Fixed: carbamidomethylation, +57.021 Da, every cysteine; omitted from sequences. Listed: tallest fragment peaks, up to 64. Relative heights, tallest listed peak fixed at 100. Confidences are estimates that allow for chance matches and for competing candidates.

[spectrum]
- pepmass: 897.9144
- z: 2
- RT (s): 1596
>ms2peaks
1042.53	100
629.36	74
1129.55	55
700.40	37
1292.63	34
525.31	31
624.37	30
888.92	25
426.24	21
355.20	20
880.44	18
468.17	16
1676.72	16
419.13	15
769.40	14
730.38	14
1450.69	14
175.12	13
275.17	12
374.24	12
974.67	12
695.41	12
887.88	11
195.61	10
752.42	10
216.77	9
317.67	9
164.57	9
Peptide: QSEGTYSPSQQEVAGAR (90%)
Elemental formula: C73H115N23O30 | Calculated monoisotopic mass: 1793.8180 Da | Error: -2.1 ppm | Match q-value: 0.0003 | Protein: Protein crumbs homolog 2 (CRB2, Q5IJ48) | Organism: Homo sapiens | Observed mass: 1793.814 Da
Identified fragments:
- y1, 175.12
- y7, 730.38
- y10, 1042.53
- y11, 1129.55
- y12, 1292.63
- y14, 1450.69
- precursor-H2O^2+, 888.92

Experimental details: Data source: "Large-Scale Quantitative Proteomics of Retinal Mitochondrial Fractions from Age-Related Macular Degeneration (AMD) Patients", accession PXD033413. The sample analysed here came from Homo sapiens. Conditions of this sample: material: retinal pigment epithelium, organelle-enriched fraction; clinical group: early AMD (Minnesota Grading System stage 2). Digestion of the proteins employed trypsin. MS instrument: Orbitrap Fusion Lumos.